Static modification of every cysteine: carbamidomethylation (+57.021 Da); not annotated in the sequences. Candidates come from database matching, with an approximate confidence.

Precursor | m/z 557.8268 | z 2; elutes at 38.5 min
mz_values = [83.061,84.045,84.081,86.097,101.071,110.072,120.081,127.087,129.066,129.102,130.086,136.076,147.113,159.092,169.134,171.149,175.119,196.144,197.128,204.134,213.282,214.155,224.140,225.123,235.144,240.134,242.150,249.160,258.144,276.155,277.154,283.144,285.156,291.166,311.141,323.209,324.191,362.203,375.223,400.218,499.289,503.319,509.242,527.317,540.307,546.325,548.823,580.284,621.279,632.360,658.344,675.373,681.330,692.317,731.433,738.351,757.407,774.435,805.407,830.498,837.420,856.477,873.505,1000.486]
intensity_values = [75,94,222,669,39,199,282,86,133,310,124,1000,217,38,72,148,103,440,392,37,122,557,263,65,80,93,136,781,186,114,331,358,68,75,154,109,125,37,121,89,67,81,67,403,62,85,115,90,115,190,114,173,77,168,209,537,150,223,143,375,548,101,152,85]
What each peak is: L/I immonium at 86.097, a2 at 214.155, y1-H2O at 129.102, b2-H2O at 224.140, y6 at 774.435, K-NH3 immonium at 84.081, y1 at 147.113, y2-H2O at 258.144, y5 at 675.373, y7 at 873.505, y6-NH3 at 757.407, b2 at 242.150, b3-NH3 at 324.191, y1-NH3 at 130.086, y3 at 375.223, prec-H2O²⁺ at 548.823, y2 at 276.155, y5-NH3 at 658.344, b3-H2O at 323.209, y7-NH3 at 856.477, E-H2O immonium at 84.045, int. VEK(carb) at 400.218, y4 at 546.325, int. VVEK(carb) at 499.289, b2-NH3 at 225.123, a1 at 101.071, b6-NH3²⁺ at 362.203
Candidates, best first:
#1 QIVVEK(carb)VEK (90%)
Mods: carbamylation on K6
Molecular formula: C49H87N13O16
Calculated monoisotopic mass: 1113.6394 Da
Intensity explained: 36%
Backbone bonds with an ion: 7 of 8
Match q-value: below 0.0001
Order not shown by the fragments: Q1-I2

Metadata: Derived from Dreissena polymorpha. Proteolytic enzyme: trypsin. Tandem mass spectra were obtained on Q Exactive HF.